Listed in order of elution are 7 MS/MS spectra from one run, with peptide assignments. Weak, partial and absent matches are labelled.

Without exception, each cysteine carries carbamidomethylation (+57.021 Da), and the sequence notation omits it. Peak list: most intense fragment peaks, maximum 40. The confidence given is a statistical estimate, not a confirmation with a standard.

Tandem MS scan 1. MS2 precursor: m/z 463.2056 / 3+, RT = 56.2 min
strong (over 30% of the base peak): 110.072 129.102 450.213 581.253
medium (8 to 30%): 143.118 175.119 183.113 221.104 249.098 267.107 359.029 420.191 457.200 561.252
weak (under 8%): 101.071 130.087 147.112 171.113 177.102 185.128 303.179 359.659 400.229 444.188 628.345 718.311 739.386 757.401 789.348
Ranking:
#1 EHGFQAHMGSMR	near certain, 99%
Ion assignments:
imm(Q)	101.071
imm(H)	110.072
y1	175.119
b2-H2O	249.098
b2	267.107
y6++	359.659
y11+++	420.191
y4	450.213
precursor-H2O+++	457.200
y10++	561.252
y5	581.253
y6	718.311
y7	789.348

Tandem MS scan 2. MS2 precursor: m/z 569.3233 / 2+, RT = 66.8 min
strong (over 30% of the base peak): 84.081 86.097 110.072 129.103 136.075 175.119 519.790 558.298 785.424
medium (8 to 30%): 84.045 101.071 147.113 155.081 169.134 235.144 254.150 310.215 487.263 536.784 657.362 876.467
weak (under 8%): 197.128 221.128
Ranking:
#1 VPGVQVAPTGGR	near certain, 99%
Ion assignments:
imm(Q-NH3)	84.045
imm(Q)	101.071
a2	169.134
y1	175.119
b2	197.128
b3	254.150
y5	487.263
y11++	519.790
y6	558.298
y7	657.362
y8	785.424

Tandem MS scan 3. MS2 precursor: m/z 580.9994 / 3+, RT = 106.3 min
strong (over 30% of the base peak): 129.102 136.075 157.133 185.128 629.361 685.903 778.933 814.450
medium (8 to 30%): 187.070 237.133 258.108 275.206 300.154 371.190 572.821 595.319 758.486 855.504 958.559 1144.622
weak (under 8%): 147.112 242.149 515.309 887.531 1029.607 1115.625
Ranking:
#1 LAGELLDAAEGKGAAVKK	near certain, 99%
Ion assignments:
y1-H2O	129.102
y1	147.112
a2	157.133
b2	185.128
internal GE	187.070
b3	242.149
internal AGE	258.108
y2	275.206
internal GEL	300.154
b4	371.190
y11++	515.309
y12++	572.821
y13++	629.361
y14++	685.903
y8	758.486
y16++	778.933
y17++	814.450
y9	887.531
y10	958.559
y11	1029.607
y12	1144.622

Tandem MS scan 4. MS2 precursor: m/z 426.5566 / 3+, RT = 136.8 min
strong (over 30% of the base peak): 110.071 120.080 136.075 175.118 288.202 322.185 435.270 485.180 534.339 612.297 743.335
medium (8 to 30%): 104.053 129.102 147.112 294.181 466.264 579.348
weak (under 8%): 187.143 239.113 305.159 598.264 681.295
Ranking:
#1 HTMDITLATFK	near certain, 99%
Ion assignments:
imm(M)	104.053
imm(H)	110.071
imm(F)	120.080
y1-H2O	129.102
y1	147.112
b2	239.113
y2	294.181
y4	466.264
b4	485.180
y5	579.348
b5	598.264
b6-H2O	681.295

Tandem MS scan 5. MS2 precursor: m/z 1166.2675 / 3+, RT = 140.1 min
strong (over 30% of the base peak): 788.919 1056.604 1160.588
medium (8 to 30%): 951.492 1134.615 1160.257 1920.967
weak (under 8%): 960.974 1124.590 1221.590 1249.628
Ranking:
#1 QRVIHVYTHDSIGLGEDGPTHQPIEQLTSLR	toss-up, 60%
#2 something unlisted	toss-up, 40%
Ion assignments:
y14++	788.919
b17++	960.974
y9	1056.604
y21++	1124.590
b9	1134.615
precursor-H2O+++	1160.257
precursor-NH3+++	1160.588
b10	1249.628
b17	1920.967

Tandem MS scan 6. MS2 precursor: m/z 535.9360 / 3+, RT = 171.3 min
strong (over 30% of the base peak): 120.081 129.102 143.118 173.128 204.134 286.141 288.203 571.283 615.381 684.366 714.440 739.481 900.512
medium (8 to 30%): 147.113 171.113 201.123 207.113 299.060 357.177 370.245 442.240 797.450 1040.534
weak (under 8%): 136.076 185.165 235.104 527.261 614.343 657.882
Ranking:
#1 LSSFMNELLETHGK	near certain, 99%
Ion assignments:
imm(F)	120.081
y1-H2O	129.102
y1	147.113
a2	173.128
b2	201.123
y2	204.134
y5++	286.141
internal NEL	357.177
y4	442.240
y5	571.283
y6	684.366
y7	797.450
y9	1040.534

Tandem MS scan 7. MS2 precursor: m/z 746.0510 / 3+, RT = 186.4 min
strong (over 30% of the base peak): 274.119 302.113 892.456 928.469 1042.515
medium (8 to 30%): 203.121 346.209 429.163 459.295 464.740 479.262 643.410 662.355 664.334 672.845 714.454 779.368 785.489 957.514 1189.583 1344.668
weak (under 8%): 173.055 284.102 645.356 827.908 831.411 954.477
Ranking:
#1 MVGKDTFIPTDDMAAALIAQK	very likely, 90%
Ion assignments:
a2	203.121
y3	346.209
internal PTDD	429.163
y4	459.295
y6	643.410
y13-NH3++	664.334
y13++	672.845
y7	714.454
b7	779.368
y8	785.489
b8	892.456
y13	1344.668

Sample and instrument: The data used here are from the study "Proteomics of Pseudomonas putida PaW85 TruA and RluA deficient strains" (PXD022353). Organism: Pseudomonas putida KT2440. Enzymatic digestion was performed using trypsin. The spectra were recorded on LTQ Orbitrap XL.